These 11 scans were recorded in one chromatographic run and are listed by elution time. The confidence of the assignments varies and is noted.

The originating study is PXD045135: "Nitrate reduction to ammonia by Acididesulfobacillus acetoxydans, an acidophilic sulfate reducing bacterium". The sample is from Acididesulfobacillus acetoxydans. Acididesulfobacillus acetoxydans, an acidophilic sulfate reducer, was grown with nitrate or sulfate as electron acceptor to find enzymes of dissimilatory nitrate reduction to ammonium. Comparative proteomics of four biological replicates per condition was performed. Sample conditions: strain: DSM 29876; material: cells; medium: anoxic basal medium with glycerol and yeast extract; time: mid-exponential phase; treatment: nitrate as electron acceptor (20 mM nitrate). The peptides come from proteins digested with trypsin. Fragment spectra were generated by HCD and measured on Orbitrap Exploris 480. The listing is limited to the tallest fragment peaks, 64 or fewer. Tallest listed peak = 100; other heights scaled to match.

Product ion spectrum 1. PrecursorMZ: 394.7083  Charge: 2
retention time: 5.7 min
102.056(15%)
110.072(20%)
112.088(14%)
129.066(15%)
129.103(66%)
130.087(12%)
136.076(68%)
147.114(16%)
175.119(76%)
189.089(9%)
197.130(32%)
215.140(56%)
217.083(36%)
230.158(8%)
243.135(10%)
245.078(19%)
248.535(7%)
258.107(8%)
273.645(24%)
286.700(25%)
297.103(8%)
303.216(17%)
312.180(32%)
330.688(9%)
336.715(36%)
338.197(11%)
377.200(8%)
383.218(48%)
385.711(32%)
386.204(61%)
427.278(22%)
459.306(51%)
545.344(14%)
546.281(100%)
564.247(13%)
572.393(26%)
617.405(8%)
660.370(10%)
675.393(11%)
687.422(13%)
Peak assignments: -
Candidates, best first: unassigned

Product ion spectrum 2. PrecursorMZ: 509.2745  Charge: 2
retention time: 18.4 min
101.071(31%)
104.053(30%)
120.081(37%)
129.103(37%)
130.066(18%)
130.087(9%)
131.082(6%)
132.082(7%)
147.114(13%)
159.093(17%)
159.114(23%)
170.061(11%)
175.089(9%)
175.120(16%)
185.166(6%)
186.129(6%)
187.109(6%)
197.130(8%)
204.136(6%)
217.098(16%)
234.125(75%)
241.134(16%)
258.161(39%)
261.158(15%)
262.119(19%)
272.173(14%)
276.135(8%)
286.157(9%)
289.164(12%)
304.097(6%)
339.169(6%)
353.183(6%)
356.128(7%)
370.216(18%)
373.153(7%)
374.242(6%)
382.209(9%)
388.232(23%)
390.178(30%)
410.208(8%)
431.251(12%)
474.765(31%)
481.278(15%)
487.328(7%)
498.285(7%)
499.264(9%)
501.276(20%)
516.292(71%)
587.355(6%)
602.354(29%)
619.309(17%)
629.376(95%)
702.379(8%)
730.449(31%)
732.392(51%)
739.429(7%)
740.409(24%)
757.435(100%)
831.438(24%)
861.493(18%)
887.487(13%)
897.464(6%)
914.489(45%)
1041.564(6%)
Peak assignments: y1 147.114; y6 619.309; y7 732.392; b2 286.157; y1-H2O 129.103; y1-NH3 130.087; a2 258.161; Q immonium 101.071; W immonium 159.093
Candidates, best first:
  WVLGEQSAK (0.60)
Looks chimeric with: NFQIQVNR (2+, m/z 509.78): y1 175.120; b2 262.119; y2 289.164; y3 388.232; b3 390.178; y4 516.292; y5 629.376; y6 757.435

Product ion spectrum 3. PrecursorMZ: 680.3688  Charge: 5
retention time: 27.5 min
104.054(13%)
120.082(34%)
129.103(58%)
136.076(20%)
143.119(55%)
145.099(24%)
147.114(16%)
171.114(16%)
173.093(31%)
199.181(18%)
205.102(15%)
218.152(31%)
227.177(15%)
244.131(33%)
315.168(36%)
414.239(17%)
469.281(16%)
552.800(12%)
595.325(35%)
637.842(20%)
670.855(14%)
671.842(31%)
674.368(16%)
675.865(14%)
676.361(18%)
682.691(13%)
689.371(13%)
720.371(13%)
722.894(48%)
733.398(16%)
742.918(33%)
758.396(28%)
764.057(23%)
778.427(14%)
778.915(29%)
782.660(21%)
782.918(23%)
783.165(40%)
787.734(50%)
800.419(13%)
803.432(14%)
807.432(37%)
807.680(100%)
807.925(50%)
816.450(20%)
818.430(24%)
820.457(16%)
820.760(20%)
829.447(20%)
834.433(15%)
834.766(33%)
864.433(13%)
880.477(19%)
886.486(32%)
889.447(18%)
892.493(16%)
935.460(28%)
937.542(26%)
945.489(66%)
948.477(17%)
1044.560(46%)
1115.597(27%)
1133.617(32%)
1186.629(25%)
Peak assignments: -
Candidates, best first: none found

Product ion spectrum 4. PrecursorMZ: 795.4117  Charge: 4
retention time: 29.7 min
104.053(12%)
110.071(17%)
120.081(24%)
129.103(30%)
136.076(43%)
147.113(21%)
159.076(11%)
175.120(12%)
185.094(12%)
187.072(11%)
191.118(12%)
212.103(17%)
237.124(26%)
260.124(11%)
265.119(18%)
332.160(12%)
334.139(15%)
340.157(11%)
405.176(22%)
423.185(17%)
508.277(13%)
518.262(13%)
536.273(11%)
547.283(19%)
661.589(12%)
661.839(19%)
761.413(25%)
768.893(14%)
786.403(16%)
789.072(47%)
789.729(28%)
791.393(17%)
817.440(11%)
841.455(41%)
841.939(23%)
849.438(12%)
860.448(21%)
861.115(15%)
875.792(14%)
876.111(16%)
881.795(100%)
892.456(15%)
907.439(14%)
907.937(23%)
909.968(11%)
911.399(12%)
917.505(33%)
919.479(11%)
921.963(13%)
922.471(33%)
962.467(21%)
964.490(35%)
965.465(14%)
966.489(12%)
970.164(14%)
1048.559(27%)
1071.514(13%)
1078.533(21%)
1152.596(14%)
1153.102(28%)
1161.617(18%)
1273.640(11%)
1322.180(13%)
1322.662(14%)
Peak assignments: y1 147.113; y14^2 841.455; y15^2 909.968; y20^2 1152.596; y22^2 1273.640; y22^3 849.438; y23^2 1322.180; y23^3 881.795; y24^3 919.479; b2 265.119; b4 423.185; b5 536.273; y1-H2O 129.103; b3-H2O 334.139; b4-H2O 405.176; b5-H2O 518.262; a2 237.124; a5 508.277; int TSA 260.124; M immonium 104.053; H immonium 110.071; F immonium 120.081; Y immonium 136.076; y20^2 M+1 1153.102
Candidates, best first:
  YTSALPNQGDLSLHPIGTGPFM[+15.9949]FKEWKK (0.90)
Explained intensity: 42%
Taxon: Acididesulfobacillus acetoxydans

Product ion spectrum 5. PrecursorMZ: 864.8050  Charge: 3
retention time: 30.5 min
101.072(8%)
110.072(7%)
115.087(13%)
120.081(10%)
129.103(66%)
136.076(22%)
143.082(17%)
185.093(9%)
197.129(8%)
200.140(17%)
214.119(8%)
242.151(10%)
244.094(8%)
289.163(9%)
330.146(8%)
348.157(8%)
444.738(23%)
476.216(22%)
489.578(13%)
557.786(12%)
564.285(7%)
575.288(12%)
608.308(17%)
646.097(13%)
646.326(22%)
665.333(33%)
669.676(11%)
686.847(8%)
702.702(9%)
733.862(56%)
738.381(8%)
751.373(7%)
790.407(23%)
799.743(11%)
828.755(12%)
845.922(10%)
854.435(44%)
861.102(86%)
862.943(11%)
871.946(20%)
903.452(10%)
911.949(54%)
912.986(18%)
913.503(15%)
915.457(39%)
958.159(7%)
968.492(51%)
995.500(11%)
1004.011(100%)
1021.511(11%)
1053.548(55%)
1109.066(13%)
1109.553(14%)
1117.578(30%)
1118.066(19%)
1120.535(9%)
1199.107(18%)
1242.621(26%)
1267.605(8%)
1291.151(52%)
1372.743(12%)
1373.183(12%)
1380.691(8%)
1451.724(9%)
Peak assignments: -
Candidates, best first: no reliable match

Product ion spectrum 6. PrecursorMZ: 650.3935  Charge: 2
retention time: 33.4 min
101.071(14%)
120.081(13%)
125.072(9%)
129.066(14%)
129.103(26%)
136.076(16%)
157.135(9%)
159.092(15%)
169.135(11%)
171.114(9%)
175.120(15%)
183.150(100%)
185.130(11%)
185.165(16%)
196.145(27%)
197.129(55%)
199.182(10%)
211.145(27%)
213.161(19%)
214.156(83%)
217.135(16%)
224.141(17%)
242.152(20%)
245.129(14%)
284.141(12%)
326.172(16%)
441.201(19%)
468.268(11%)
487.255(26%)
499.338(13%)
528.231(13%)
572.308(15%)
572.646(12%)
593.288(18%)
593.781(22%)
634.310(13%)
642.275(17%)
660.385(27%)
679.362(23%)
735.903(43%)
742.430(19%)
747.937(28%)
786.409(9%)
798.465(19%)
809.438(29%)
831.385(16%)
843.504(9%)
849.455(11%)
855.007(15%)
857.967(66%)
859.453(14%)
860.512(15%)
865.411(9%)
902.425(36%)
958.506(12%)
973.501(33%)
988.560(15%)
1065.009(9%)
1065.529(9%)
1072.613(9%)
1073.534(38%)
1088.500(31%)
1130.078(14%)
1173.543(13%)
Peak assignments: y1 175.120; y5 660.385; y8 988.560; b2 213.161; a2 185.165; Q immonium 101.071; F immonium 120.081
Candidates, best first:
  VLVQSLPLFQR (0.70)

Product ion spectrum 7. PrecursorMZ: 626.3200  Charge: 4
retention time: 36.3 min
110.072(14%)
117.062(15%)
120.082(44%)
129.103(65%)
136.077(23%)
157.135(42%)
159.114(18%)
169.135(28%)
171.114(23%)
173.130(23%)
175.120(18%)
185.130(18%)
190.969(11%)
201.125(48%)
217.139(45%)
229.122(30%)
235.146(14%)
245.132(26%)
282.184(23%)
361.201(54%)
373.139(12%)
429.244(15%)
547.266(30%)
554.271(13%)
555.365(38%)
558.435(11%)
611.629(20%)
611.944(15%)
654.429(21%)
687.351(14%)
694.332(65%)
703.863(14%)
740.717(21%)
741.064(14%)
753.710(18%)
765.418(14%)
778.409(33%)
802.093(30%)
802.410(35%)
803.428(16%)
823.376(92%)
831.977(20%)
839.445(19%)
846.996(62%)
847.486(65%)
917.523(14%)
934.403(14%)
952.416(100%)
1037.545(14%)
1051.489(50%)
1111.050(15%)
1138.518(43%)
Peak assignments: -
Candidates, best first: no confident match
Seems to contain ions of: LSVEEFADWR (2+, m/z 626.31): y1 175.120; b2 201.125; y2 361.201; y4 547.266; y5 694.332; y6 823.376; y7 952.416; y8 1051.489; y9 1138.518

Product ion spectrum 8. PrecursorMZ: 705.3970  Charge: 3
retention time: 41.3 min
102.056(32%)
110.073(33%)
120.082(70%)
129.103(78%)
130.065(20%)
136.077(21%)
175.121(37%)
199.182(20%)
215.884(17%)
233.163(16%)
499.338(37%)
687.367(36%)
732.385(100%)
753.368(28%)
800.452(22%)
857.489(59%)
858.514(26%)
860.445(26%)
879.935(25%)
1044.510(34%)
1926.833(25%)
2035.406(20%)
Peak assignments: -
Candidates, best first: no reliable match

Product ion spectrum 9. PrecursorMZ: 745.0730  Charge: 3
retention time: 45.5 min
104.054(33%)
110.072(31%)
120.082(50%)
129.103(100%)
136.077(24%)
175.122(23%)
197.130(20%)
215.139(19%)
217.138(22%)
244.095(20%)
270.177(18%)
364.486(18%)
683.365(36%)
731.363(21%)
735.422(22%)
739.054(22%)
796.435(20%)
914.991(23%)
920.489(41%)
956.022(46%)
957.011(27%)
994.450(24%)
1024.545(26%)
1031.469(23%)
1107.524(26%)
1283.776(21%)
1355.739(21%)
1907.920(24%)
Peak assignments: -
Candidates, best first: no confident match

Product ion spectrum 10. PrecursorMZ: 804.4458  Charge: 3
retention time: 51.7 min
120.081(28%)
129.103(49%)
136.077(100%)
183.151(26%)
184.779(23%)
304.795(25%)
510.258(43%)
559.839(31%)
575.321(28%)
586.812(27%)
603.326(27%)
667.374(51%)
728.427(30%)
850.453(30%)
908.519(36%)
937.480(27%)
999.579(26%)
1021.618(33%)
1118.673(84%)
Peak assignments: y5 667.374; y7 908.519; y8 1021.618; y9 1118.673; y9^2 559.839; b5 603.326; y1-H2O 129.103; a5 575.321; F immonium 120.081; Y immonium 136.077
Candidates, best first:
  LFDNIPESLTYPLIQPYLFK (0.60)

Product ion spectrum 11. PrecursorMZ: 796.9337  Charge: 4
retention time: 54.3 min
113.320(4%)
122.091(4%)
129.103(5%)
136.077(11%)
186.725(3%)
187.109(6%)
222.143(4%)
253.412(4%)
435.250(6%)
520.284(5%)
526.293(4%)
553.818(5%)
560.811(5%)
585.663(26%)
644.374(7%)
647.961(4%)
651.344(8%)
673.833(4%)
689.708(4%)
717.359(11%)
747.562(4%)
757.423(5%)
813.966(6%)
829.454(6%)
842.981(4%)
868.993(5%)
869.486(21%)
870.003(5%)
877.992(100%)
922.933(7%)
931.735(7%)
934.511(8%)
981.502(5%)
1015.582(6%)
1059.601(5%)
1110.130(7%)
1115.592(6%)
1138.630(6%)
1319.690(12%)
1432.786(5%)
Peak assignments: -
Candidates, best first: not identified